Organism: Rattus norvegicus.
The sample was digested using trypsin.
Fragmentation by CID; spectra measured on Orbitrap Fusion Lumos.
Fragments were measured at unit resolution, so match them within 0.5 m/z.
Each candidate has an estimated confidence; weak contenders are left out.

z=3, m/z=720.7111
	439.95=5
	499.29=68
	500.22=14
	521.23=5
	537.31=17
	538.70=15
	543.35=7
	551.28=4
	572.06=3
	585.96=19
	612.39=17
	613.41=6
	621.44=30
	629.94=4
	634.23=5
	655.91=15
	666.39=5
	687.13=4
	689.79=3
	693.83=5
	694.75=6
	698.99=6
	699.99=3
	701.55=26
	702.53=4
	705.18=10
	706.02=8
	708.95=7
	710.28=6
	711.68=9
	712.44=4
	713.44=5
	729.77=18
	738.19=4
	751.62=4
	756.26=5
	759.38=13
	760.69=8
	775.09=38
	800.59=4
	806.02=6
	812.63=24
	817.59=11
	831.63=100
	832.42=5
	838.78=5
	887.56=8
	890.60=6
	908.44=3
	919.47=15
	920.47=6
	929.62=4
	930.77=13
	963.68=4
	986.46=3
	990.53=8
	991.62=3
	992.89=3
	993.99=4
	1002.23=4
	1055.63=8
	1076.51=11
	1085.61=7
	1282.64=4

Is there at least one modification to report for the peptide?
Yes. What should be reported: a TMT 6/10/11-plex tag on the N-terminus and carbamidomethylation on C10.

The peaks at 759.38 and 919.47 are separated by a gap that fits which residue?
Observed 160.09, residue mass 160.03, matched to cysteine (C) with carbamidomethylation.

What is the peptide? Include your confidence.
1. [+229.1629]-GHLPPFYEAC[+57.0215]FIPVQR 0.99

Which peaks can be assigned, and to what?
y(4) = 499.29, y(5) = 612.39, y(6) = 759.38, y(7) = 919.47, y(8) = 990.53, y(10) = 1282.64, y(13)^2+ = 812.63, b(3) = 537.31, b(8)^2+ = 585.96, b(9)^2+ = 621.44, b(10)^2+ = 701.55, b(11)^2+ = 775.09, b(12)^2+ = 831.63, b(14)^2+ = 929.62, b(5)-H2O = 713.44, y(4) isotope = 500.22, y(5) isotope = 613.41, y(8) isotope = 991.62